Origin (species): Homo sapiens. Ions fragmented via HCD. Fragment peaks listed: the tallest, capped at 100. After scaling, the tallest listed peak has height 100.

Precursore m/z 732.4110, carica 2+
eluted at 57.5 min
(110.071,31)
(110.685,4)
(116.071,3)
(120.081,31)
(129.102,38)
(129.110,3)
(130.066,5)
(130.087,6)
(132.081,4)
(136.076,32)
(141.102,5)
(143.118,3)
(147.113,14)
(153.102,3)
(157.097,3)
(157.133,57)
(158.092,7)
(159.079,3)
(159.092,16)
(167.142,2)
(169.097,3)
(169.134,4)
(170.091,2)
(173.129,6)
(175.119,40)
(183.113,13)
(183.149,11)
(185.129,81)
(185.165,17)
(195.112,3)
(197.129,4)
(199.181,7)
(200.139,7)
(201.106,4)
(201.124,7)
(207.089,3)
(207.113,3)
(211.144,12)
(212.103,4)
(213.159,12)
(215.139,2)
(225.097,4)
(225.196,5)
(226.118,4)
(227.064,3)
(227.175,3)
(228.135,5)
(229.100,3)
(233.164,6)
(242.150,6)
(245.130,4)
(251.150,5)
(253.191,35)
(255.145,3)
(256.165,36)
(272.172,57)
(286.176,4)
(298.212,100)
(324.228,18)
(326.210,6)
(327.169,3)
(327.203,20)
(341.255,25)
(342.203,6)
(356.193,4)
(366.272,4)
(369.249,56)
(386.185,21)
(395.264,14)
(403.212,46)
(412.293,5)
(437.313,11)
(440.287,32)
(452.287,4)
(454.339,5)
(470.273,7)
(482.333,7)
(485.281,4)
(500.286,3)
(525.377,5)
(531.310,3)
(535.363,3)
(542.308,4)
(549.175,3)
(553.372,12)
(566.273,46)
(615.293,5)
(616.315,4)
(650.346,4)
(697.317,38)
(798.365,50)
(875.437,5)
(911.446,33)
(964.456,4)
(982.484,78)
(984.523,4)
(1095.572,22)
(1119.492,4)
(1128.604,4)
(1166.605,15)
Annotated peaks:
immonium Y 136.076
a2 157.133
y1-NH3 158.092
y1 175.119
b2 185.129
int(LT-H2O) 197.129
int(LL-CO) 199.181
int(PM-CO) 201.106
int(LT) 215.139
int(LL) 227.175
int(PM) 229.100
int(AIA) 256.165
int(ALT) 286.176
b3 298.212
a4 341.255
b4 369.249
y3-NH3 386.185
y3 403.212
a5 454.339
b5 482.333
a6 525.377
b6-H2O 535.363
b6 553.372
y4 566.273
y5 697.317
y6 798.365
y7 911.446
y8 982.484
y9 1095.572
y10 1166.605
Call: ALLAIALTMYPMR
Confidence in the match: very high, 99%
Precursor error: +2.3 ppm
Share of listed intensity explained: 58%
Backbone bonds with an ion: 10 of 12
Protein: Eukaryotic translation initiation factor 3 subunit L (EIF3L, Q9Y262)
Protein's organism: Homo sapiens
Residues the ladder does not order: A1-L2, P11-M12